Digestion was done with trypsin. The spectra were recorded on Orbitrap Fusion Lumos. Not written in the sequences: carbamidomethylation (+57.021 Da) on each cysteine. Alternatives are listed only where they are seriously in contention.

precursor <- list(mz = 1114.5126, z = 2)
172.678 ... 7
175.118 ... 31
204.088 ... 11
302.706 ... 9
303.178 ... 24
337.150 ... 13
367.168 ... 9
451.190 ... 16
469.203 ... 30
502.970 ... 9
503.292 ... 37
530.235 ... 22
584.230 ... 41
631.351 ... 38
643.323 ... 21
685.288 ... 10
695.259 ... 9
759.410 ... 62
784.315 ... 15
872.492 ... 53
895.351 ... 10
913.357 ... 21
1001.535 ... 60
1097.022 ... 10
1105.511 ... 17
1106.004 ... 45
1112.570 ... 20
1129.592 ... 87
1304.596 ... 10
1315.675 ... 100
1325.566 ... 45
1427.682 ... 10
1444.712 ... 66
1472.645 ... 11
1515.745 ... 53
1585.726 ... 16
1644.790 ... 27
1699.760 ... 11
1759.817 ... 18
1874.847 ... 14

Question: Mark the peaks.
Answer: 175.118: y1 | 303.178: y2 | 337.150: b3-17 | 451.190: b4-18 | 469.203: b4 | 503.292: y4 | 584.230: b5 | 631.351: y5 | 695.259: b6-18 | 759.410: y6 | 784.315: b7 | 872.492: y7 | 913.357: b8 | 1001.535: y8 | 1105.511: precursor-18^2 | 1106.004: precursor-17^2 | 1112.570: y9-17 | 1129.592: y9 | 1315.675: y10 | 1427.682: y11-17 | 1444.712: y11 | 1515.745: y12 | 1644.790: y13 | 1759.817: y14 | 1874.847: y15

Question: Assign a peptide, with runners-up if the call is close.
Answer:
* [-17.0265]-QNKDDEAEWQELQQSIQR (0.99)

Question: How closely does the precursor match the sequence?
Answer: With a calculated m/z of 1114.5144, the error comes to -1.6 ppm.

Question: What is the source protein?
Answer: Translocation protein SEC63 homolog (SEC63, Q9UGP8), residues 605 to 622.